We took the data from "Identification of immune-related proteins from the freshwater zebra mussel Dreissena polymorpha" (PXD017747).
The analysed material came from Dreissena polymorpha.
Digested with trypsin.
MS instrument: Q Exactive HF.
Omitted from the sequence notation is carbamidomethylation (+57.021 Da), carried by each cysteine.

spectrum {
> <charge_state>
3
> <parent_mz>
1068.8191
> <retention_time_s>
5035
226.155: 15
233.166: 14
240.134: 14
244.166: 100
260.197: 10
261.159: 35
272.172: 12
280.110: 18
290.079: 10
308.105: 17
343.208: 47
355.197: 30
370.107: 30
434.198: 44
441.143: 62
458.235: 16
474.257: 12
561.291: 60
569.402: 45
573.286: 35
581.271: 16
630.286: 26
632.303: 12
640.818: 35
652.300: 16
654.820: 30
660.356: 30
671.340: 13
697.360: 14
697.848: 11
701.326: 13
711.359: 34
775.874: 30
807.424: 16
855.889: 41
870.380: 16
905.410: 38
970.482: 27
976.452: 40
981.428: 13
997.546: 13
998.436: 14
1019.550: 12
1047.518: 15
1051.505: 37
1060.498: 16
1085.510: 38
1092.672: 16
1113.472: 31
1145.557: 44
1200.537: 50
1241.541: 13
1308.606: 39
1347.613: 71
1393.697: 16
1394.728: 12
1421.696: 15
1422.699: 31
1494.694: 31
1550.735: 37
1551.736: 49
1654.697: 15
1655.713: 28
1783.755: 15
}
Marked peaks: 244.166 y2, 474.257 y4, 561.291 y5, 660.356 y6, 807.424 y7, 970.482 y8, 1085.510 y9, 1200.537 y10, 1347.613 y11, 1494.694 y12, 1654.697 y13, 1783.755 y14, 671.340 b5, 1145.557 b9, 573.286 b9++, 1308.606 b10, 654.820 b10++, 1421.696 b11, 711.359 b11++, 1550.735 b12, 775.874 b12++, 855.889 b13++, 226.155 y2-H2O, 355.197 y3-H2O, 240.134 b2-H2O, 280.110 internal CF-CO, 290.079 internal EC, 308.105 internal CF, 1551.736 b12 13C, 1655.713 y13 13C
Interpretation: KEEQRPTFEYLECFFDDYFVSTEPK 99%
Mods: only the fixed ones; Molecular formula: C147H206N32O47S; Calculated monoisotopic mass: 3203.4434 Da; Precursor mass error: -2.5 ppm; Backbone bonds with an ion: 15 of 24; Order not shown by the fragments: K1-R5, P6-E9, T22-E23, P24-K25